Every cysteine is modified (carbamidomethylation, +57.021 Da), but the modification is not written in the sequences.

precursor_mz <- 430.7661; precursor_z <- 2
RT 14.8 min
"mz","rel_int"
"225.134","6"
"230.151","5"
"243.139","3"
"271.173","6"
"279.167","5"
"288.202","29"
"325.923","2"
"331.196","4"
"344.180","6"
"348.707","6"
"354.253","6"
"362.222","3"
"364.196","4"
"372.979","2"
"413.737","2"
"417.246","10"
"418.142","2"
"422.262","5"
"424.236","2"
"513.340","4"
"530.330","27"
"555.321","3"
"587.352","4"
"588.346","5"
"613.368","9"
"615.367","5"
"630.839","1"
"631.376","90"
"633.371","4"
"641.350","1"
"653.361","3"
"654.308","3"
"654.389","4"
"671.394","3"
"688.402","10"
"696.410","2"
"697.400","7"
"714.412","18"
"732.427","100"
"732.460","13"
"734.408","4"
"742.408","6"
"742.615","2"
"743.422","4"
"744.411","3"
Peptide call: KTTLELR (prob. 99%)
Mods: none | Molecular formula: C37H69N11O12 | Calculated mass: 859.5127 Da | Bonds covered: 5 of 6 | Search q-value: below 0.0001 | Protein match: Transcriptional regulator, Fur family (BruAb2_1062, Q576J8) | Taxon: Brucella abortus | Neutral mass: 859.518 Da
Labelled peaks:
732.43,y(6)
631.38,y(5)
288.20,y(2)
530.33,y(4)
714.41,y(6)-H2O
417.25,y(3)
613.37,y(5)-H2O
344.18,int(TLE)
271.17,y(2)-NH3
230.15,b(2)
331.20,b(3)
555.32,b(5)-H2O

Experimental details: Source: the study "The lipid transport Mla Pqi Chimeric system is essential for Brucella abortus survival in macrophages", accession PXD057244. Sample origin: Brucella abortus. Conditions of this sample: material: cell lysate; extract: Strep-tag affinity pull-down of MpcA (MagStrep XT beads). Digestion enzyme: trypsin. Analysis was carried out on timsTOF Pro.